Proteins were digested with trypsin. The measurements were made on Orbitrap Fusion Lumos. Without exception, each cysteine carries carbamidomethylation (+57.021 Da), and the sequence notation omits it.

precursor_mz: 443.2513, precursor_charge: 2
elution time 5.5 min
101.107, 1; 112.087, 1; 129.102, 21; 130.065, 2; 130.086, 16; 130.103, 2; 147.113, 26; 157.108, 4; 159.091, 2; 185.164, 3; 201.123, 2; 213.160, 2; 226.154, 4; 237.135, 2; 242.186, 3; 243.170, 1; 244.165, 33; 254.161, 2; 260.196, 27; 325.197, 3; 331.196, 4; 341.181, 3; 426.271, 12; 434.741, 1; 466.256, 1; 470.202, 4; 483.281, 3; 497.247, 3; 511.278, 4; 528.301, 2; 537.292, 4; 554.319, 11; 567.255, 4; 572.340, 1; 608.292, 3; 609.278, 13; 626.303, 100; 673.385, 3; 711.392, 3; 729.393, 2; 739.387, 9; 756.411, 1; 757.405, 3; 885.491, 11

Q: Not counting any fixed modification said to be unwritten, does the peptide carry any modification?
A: No, there is none to report.

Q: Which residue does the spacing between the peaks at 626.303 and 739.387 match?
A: A gap of 113.084 fits leucine or isoleucine (L/I), residue mass 113.084.

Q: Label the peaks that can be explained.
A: 147.113 (y1 +K); 260.196 (y2 +L); 729.393 (y6); 254.161 (b2 +RP); 325.197 (b3 +A); 511.278 (b4 +W); 626.303 (b5 +D); 739.387 (b6 +L); 129.102 (y1-H2O); 130.086 (y1-NH3); 242.186 (y2-H2O); 243.170 (y2-NH3); 237.135 (b2-NH3); 608.292 (b5-H2O); 609.278 (b5-NH3); 483.281 (a4); 711.392 (a6); 434.741 (precursor-NH3(2+)); 885.491 (precursor); 470.202 (internal PAWD); 101.107 (Imm-K); 112.087 (Imm-R-NH3); 159.091 (Imm-W)

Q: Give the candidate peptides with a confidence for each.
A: RPAWDLK
Certainty: secure

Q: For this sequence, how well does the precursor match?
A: The calculated value is m/z 443.2507, and the resulting error is +1.4 ppm.

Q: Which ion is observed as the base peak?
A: mz=626.303; ion=b5; description=the first 5 residues (RPAWD), charge 1+